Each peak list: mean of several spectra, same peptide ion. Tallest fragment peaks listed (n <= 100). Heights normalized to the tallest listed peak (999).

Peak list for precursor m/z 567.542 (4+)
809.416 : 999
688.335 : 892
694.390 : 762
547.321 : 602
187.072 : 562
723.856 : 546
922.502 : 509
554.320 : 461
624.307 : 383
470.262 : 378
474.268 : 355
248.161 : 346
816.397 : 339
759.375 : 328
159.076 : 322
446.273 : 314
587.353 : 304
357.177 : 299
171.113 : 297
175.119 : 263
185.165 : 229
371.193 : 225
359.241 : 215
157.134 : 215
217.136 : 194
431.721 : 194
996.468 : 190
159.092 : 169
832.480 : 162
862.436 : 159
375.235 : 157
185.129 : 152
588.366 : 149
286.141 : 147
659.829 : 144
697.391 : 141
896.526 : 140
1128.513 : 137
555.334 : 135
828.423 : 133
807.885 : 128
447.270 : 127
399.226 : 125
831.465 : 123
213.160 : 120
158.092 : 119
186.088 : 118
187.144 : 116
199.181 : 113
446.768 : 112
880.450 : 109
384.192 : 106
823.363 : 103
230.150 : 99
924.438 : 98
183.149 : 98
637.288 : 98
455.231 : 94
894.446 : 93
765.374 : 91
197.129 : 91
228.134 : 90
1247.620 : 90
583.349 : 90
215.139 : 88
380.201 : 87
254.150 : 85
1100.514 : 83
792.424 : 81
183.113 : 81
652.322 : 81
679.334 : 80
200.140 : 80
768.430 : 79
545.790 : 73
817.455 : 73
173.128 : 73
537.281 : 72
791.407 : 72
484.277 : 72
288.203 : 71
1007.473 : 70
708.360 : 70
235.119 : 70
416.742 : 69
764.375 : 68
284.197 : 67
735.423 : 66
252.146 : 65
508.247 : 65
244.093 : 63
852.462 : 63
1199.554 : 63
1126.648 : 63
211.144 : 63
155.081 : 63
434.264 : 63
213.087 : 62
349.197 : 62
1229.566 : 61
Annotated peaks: y7 = 809.416, y6 = 694.390, y5 = 547.321, y8 = 922.502, y4 = 446.273, b2 = 171.113, y1 = 175.119, y3 = 375.235, y4 isotope = 447.270, b4 = 399.226, y1-NH3 = 158.092, y7-H2O = 791.407, y2 = 288.203
Plausible peptides:
#1 VAEVTERAM[Oxidation]RGELDFTASLR, 99%
Modifications: oxidation on M9; Elemental formula: C95H159N29O33S; Calculated monoisotopic mass: 2266.1376 Da; Explained intensity: 25%; Backbone bonds with an ion: 10 of 19

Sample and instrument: The sample originates from Escherichia coli. The experiment used HCD for fragmentation.